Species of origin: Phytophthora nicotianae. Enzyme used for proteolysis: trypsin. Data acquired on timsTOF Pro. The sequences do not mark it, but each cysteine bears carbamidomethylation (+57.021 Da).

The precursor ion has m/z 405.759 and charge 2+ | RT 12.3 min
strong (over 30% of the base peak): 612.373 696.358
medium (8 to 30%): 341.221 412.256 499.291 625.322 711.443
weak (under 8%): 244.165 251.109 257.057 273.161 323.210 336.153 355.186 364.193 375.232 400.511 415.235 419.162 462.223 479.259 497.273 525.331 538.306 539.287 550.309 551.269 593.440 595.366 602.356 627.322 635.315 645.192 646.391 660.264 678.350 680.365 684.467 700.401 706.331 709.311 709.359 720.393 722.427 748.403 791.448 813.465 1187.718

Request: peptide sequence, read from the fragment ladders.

A neutral mass of 809.503 Da follows from the precursor at m/z 405.759 with charge 2+.

y series, C-terminal residue first, counted from water plus a proton (19.018):
y2 244.165: +225.147 = a gap (could be K + P, in either order)
y3 341.221: +97.056 = P
y4 412.256: +71.035 = A
y5 499.291: +87.035 = S
y6 612.373: +113.082 = L/I
y7 711.443: +99.070 = V
Final y -> MH+: 99.07 = V

What the steps support is VVLSAP[225.147]; they leave the rest open. Leu and Ile weigh the same, so both are written L.

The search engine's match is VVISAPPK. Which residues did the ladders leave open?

PK accounts for the 225.147 gap (calc. 225.148).
The whole peptide comes to 809.501 Da, against 809.503 measured.

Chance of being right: 99%
Fragment annotation: 244.165 [y2+] | 323.210 [y3-H2O+] | 341.221 [y3+] | 412.256 [y4+] | 499.291 [y5+] | 612.373 [y6+] | 646.391 [b7-H2O+] | 711.443 [y7+]